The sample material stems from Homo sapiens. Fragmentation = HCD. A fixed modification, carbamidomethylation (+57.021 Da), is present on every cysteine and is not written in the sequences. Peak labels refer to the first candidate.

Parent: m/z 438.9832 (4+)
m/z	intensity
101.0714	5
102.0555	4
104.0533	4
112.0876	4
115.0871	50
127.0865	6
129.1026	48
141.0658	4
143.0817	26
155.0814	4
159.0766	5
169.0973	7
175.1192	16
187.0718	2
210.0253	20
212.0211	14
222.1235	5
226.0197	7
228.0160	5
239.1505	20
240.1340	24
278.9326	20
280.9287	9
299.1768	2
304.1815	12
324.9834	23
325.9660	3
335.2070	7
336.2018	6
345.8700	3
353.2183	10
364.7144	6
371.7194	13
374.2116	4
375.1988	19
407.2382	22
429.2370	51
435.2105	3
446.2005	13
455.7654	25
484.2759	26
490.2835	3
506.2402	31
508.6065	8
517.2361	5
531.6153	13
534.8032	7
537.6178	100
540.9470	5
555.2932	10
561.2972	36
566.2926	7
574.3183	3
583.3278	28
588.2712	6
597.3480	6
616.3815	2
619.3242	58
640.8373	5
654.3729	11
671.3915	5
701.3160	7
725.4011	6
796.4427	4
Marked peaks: 112.09 (Imm-R-NH3); 115.09 (a2+); 127.09 (GP-CO internal); 141.07 (AS-H2O internal); 143.08 (b2+); 155.08 (GP internal); 159.08 (AS internal); 169.10 (PA internal); 175.12 (y1+); 240.13 (PAA internal); 299.18 (y5-NH3++); 304.18 (y9+++); 336.20 (y6++); 371.72 (y7++); 407.24 (y8++); 446.20 (SSRD internal); 455.77 (y9++); 484.28 (y10++); 508.61 (y15+++); 534.80 (y11++); 537.62 (y16+++); 561.30 (y17+++); 574.32 (y12-H2O++); 583.33 (y12++); 588.27 (b6+); 597.35 (y5-NH3+); 640.84 (y13++); 654.37 (y6-NH3+); 671.39 (y6+); 725.40 (y7-NH3+); 796.44 (y8-NH3+)
Proposed peptides:
1. AASSRDPTGPAAGPSRVR [firm]
PTMs: none | Formula: C71H121N27O25 | Calculated monoisotopic mass: 1751.9027 Da | Precursor mass error: +0.6 ppm | Cleavages seen: 12 of 17 | Source protein: Ferritin, mitochondrial (FTMT, Q8N4E7) | Location: 52-69 | Measured neutral mass: 1751.904 Da | Residues the ladder does not order: S4-R5, G13-V17